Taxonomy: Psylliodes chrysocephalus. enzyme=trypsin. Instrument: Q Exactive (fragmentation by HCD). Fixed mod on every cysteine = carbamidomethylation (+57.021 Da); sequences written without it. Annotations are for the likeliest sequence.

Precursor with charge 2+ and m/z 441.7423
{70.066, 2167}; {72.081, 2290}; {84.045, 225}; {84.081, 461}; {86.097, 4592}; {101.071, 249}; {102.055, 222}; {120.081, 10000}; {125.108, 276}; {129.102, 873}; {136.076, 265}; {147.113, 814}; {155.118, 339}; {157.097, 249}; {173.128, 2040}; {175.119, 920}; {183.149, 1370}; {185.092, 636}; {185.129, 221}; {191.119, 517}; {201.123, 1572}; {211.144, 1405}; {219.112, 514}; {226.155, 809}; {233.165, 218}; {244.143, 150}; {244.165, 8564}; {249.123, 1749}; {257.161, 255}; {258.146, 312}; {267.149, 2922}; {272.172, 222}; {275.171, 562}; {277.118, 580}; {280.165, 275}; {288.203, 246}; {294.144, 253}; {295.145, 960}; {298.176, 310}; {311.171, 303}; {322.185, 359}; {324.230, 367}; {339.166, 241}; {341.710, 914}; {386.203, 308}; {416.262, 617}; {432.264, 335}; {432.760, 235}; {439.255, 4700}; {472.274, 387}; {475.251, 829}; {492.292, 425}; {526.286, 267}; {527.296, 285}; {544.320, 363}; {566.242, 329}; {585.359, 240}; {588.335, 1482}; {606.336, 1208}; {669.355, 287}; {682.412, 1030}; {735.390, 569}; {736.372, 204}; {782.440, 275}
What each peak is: 84.045 E-H2O immonium; 84.081 K-NH3 immonium; 86.097 L/I immonium; 101.071 Q immonium; 102.055 E immonium; 120.081 F immonium; 129.102 y1-H2O+; 147.113 y1+; 257.161 y2-H2O+; 258.146 y2-NH3+; 267.149 a2+; 275.171 y2+; 295.145 b2+; 386.203 y3-H2O+; 475.251 y4+; 588.335 y5+; 736.372 b6+
Peptide: FFLAEQK
Estimated probability: 0.90
Mods: none | Theoretical neutral mass: 881.4647 Da | Mass error: +6.0 ppm | Bonds covered: 4 of 6 | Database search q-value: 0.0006 | Protein match: Fructose-1,6-bisphosphatase isozyme 2 (PSYICH_LOCUS1539, A0A9P0CK28) | Residues: 15-21
Probably mixed in: LSPILDPK, 2+, precursor 441.77. Ions: 201.123 b2+; 244.165 y2+; 298.176 b3+; 472.274 y4+; 585.359 y5+; 682.412 y6+